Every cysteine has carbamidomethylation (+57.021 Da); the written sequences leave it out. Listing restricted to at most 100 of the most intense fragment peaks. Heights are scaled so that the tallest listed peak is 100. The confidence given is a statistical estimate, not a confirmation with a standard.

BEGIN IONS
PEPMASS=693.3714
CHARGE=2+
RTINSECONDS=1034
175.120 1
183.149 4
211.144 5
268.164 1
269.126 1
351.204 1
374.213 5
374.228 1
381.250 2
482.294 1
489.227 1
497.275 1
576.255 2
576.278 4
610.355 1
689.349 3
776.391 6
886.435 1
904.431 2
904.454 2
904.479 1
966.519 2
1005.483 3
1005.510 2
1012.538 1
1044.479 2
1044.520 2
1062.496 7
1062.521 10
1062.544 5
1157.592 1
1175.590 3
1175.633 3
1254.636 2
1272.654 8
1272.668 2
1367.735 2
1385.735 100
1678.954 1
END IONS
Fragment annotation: 175.120 y_1 +R; 374.213 y_3 +AQ; 489.227 y_4 +D; 576.278 y_5 +S; 689.349 y_6 +L; 776.391 y_7 +S; 904.454 y_8 +Q; 1005.483 y_9 +T; 1062.521 y_10 +G; 1175.590 y_11 +I; 1272.654 y_12 +P; 211.144 b_2 +LP; 381.250 b_4 +IG; 482.294 b_5 +T; 610.355 b_6 +Q; 1012.538 b_10; 886.435 y_8-H2O; 1044.520 y_10-H2O; 1157.592 y_11-H2O; 1254.636 y_12-H2O; 183.149 a_2; 1385.735 precursor; 268.164 int. PIG; 497.275 int. PIGTQ
Potential peptides: {"LPIGTQSLSDAQR": "confident"}
Modified residues: none; Chemical formula: C58H100N18O21; Calculated monoisotopic mass: 1384.7310 Da; Precursor mass error: -2.0 ppm; Bonds covered: 11 of 12; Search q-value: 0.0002; Precursor neutral mass: 1384.728 Da

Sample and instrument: Sample details: organism: Mycobacterium bovis BCG; medium: Sauton medium; extract: SDS-PAGE gel band, in-gel trypsin digest. Protease: trypsin. The instrument in this experiment was TripleTOF 5600.